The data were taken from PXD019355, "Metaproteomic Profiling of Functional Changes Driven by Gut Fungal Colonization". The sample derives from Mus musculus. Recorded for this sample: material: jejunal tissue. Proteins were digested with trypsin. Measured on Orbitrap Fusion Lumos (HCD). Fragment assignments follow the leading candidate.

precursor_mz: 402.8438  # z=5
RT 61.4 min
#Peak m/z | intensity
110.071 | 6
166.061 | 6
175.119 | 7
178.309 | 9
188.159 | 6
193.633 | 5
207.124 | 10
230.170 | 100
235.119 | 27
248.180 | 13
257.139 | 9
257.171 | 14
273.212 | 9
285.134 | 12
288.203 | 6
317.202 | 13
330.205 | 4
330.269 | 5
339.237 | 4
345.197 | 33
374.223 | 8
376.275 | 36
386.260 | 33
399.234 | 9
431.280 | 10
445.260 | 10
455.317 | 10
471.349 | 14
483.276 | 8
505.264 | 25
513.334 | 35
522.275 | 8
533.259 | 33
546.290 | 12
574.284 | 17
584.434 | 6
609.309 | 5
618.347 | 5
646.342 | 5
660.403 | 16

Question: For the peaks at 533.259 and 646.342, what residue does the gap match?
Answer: The peaks are 113.083 apart, matching leucine or isoleucine (L/I) with residue mass 113.084.

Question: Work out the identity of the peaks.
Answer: 376.275 -> y1, 513.334 -> y2, 257.171 -> y2++, 660.403 -> y3, 399.234 -> y4++, 345.197 -> b1, 533.259 -> b3, 646.342 -> b4, 317.202 -> a1, 374.223 -> a2, 505.264 -> a3, 618.347 -> a4, 584.434 -> int. ILK[TMT6plex], 110.071 -> Imm-H, 230.170 -> tag ion

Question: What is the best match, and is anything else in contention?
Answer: [TMT6plex]-N[Deamidated]GMILK[TMT6plex]PHFHK[TMT6plex], probability 99%

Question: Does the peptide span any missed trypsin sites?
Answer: The peptide contains none.

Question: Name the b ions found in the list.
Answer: b1, b3 and b4.

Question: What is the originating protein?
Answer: Large ribosomal subunit protein eL13 (Rpl13, P47963), residues 6 to 16.

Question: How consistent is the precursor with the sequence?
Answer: Expected m/z 402.8443; deviation -1.3 ppm.